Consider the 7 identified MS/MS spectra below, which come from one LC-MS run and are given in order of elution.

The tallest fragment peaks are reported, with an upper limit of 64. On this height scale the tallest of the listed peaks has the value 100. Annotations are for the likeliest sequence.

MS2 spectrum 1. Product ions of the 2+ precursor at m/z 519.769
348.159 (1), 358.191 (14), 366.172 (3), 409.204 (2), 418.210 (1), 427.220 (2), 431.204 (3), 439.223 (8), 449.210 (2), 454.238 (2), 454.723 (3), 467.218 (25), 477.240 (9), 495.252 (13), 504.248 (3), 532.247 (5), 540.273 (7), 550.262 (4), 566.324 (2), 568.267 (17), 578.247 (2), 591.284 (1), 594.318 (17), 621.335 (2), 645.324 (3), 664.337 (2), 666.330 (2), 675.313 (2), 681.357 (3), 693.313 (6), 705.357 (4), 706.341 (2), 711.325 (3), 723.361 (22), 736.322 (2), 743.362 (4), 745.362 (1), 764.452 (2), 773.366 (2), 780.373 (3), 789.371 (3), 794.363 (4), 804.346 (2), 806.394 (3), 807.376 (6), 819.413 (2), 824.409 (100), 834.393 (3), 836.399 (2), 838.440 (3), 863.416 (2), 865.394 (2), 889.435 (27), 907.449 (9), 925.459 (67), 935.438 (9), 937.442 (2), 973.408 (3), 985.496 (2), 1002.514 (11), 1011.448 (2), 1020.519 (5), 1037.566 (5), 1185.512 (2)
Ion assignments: 358.191 = y3, 495.252 = y4, 594.318 = y5, 723.361 = y6, 824.409 = y7, 925.459 = y8, 681.357 = b6, 907.449 = b8, 454.238 = b8 2+, 477.240 = y4-H2O, 705.357 = y6-H2O, 806.394 = y7-H2O, 427.220 = b4-H2O, 889.435 = b8-H2O, 348.159 = EVH-H2O internal, 366.172 = EVH internal, 431.204 = TTEV internal, 467.218 = TEVH internal
Best match: LTTEVHPEL
Estimated probability: 99%
PTMs: none; Theoretical neutral mass: 1037.5393 Da; Backbone bonds with an ion: 7 of 8; Observed mass: 1037.523 Da

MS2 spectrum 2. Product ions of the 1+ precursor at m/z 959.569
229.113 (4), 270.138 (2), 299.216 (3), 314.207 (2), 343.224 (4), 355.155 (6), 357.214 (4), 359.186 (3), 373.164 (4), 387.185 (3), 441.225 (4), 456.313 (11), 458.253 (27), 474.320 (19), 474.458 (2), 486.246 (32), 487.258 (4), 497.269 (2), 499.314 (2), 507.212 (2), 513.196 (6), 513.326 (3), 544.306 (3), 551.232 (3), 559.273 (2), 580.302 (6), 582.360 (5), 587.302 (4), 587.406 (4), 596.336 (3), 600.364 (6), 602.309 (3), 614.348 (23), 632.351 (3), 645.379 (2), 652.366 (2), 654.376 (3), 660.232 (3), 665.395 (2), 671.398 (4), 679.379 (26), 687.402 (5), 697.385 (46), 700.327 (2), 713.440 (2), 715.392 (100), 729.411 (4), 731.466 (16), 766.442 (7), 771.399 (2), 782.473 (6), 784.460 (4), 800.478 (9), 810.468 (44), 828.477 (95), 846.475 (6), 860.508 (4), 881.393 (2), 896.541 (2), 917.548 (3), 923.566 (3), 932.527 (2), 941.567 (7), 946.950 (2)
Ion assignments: 474.320 = y4, 587.406 = y5, 731.466 = y7, 860.508 = y8, 229.113 = b2, 373.164 = b4, 486.246 = b5, 614.348 = b6, 715.392 = b7, 828.477 = b8, 456.313 = y4-H2O, 713.440 = y7-H2O, 355.155 = b4-H2O, 596.336 = b6-H2O, 697.385 = b7-H2O, 810.468 = b8-H2O, 458.253 = a5, 687.402 = a7, 800.478 = a8, 941.567 = p-H2O, 387.185 = ESGL internal, 487.258 = b5 M+1
Best match: VESGLKTIL
Estimated probability: 99%
PTMs: none; Theoretical neutral mass: 958.5699 Da; Backbone bonds with an ion: 7 of 8; Observed mass: 958.562 Da

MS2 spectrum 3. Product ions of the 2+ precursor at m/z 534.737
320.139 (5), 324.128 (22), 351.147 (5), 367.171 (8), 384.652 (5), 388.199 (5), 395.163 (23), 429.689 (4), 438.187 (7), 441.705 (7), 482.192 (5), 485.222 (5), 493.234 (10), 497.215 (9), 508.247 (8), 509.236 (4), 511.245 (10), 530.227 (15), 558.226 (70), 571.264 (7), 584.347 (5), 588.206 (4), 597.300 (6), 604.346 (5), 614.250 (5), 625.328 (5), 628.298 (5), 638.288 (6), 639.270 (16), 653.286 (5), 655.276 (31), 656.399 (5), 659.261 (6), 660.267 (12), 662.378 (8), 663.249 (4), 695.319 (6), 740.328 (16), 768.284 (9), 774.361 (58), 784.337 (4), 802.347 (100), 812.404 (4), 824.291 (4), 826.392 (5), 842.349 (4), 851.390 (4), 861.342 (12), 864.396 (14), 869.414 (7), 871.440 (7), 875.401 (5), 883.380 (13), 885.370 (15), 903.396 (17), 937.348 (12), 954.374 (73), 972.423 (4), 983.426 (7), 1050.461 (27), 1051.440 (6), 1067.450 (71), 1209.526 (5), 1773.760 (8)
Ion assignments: 511.245 = y4, 441.705 = y7 2+, 324.128 = b3, 395.163 = b4, 558.226 = b5, 655.276 = b6, 802.347 = b7, 903.396 = b8, 493.234 = y4-H2O, 864.396 = y7-H2O, 497.215 = y8-H2O 2+, 784.337 = b7-H2O, 885.370 = b8-H2O, 367.171 = a4, 530.227 = a5, 875.401 = a8, 509.236 = YPFT internal
Best match: GEHAYPFTF
Estimated probability: 99%
PTMs: none; Theoretical neutral mass: 1067.4712 Da; Backbone bonds with an ion: 7 of 8; Observed mass: 1067.459 Da

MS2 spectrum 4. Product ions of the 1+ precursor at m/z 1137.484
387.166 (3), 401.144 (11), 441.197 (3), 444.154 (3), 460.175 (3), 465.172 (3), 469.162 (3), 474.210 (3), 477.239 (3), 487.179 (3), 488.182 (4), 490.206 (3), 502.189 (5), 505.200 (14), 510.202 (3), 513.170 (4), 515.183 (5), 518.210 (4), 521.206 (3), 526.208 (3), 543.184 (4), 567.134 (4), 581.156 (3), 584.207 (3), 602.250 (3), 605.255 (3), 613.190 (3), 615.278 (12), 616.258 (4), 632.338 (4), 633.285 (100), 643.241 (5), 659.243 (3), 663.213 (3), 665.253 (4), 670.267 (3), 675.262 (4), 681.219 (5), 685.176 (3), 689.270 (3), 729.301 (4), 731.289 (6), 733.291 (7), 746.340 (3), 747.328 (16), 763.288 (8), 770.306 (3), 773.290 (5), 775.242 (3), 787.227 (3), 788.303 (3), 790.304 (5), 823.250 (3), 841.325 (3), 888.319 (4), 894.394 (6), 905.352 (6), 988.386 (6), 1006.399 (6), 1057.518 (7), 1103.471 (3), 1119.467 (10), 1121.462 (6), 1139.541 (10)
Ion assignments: 633.285 = y6, 747.328 = y7, 894.394 = y8, 505.200 = b4, 602.250 = b5, 733.291 = b6, 615.278 = y6-H2O, 773.290 = b7-NH3, 888.319 = b8-NH3, 1119.467 = p-H2O, 401.144 = PMGD internal, 490.206 = FNPM internal, 502.189 = PMGDT internal
Best match: NEFNPMGDTL
Estimated probability: 99%
PTMs: none; Theoretical neutral mass: 1136.4808 Da; Backbone bonds with an ion: 5 of 9; Observed mass: 1136.477 Da

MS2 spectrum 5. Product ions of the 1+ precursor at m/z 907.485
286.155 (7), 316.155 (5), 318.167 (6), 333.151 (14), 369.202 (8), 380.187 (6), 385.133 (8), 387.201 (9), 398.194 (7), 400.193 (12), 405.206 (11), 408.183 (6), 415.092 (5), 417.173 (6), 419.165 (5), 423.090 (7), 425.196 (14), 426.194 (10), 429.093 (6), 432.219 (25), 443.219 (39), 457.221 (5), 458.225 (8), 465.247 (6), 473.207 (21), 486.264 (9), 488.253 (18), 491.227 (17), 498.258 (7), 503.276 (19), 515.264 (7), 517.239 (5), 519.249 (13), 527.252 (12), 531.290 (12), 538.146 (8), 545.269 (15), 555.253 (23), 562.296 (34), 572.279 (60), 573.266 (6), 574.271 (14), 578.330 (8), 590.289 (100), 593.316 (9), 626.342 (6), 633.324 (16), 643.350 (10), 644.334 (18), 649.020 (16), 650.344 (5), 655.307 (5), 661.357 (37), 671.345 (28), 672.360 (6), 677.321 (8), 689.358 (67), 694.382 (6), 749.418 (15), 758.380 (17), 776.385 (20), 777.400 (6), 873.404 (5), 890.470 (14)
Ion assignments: 593.316 = y5, 650.344 = y6, 749.418 = y7, 443.219 = b5, 590.289 = b6, 689.358 = b7, 776.385 = b8, 633.324 = y6-NH3, 426.194 = b5-NH3, 572.279 = b6-H2O, 573.266 = b6-NH3, 671.345 = b7-H2O, 758.380 = b8-H2O, 562.296 = a6, 661.357 = a7, 890.470 = p-NH3, 333.151 = GQF internal, 432.219 = VGQF internal, 672.360 = b7-H2O M+1, 777.400 = b8 M+1
Best match: SAVGQFVSL
Estimated probability: 99%
PTMs: none; Theoretical neutral mass: 906.4811 Da; Backbone bonds with an ion: 7 of 8; Observed mass: 906.478 Da

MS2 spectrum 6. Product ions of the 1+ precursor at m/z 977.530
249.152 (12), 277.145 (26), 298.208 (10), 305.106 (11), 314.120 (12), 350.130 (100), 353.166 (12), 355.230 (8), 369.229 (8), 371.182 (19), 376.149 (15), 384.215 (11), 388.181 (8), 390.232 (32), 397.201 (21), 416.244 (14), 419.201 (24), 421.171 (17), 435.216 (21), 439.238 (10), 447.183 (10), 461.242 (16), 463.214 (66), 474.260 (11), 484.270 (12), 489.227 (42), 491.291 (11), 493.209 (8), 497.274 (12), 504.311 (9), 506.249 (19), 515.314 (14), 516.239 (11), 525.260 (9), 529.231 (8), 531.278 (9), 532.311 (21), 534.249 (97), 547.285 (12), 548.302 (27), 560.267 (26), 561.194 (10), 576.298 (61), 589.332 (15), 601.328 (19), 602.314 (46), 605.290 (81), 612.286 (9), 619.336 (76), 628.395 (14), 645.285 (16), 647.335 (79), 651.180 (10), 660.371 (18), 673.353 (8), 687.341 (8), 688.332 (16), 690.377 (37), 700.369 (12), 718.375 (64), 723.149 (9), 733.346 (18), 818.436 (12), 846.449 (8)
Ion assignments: 515.314 = y5, 628.395 = y6, 350.130 = b3, 463.214 = b4, 576.298 = b5, 647.335 = b6, 718.375 = b7, 384.215 = y4-H2O, 700.369 = b7-H2O, 435.216 = a4, 548.302 = a5, 619.336 = a6, 690.377 = a7, 298.208 = LLA internal, 390.232 = YLL internal
Best match: GEYLLAAQL
Estimated probability: 95%
PTMs: none; Theoretical neutral mass: 976.5229 Da; Backbone bonds with an ion: 5 of 8; Observed mass: 976.523 Da

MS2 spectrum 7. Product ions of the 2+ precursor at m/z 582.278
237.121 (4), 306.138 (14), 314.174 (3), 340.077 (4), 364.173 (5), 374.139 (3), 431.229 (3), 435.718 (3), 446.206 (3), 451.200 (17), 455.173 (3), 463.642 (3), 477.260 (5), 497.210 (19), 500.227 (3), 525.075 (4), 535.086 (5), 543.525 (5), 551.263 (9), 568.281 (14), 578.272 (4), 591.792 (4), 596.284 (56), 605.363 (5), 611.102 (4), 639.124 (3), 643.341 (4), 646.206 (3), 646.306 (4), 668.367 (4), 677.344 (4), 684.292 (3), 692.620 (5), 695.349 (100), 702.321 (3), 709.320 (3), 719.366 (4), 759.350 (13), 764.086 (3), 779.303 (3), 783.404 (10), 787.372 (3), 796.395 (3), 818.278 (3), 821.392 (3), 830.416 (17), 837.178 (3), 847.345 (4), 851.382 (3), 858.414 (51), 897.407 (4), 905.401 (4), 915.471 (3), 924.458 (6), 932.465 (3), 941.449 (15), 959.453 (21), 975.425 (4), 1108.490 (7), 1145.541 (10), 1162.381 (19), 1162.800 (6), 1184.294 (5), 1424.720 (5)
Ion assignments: 306.138 = y2, 568.281 = y4, 497.210 = b4, 596.284 = b5, 695.349 = b6, 858.414 = b7, 959.453 = b8, 451.200 = y3-H2O, 364.173 = b3-H2O, 578.272 = b5-H2O, 677.344 = b6-H2O, 941.449 = b8-H2O, 830.416 = a7, 314.174 = DVV internal
Best match: HLMDVVYTW
Estimated probability: 99%
PTMs: none; Theoretical neutral mass: 1162.5481 Da; Backbone bonds with an ion: 5 of 8; Observed mass: 1162.541 Da

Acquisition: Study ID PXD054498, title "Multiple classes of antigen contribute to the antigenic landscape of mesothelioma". Source species: Homo sapiens. Conditions of this sample: material: pleural effusion cells; clinical group: epithelioid malignant pleural mesothelioma; extract: HLA class I peptides (W6/32 immunoprecipitation). The experiment did not involve protease digestion of the sample. MS/MS acquired on Bruker Daltonics timsTOF series.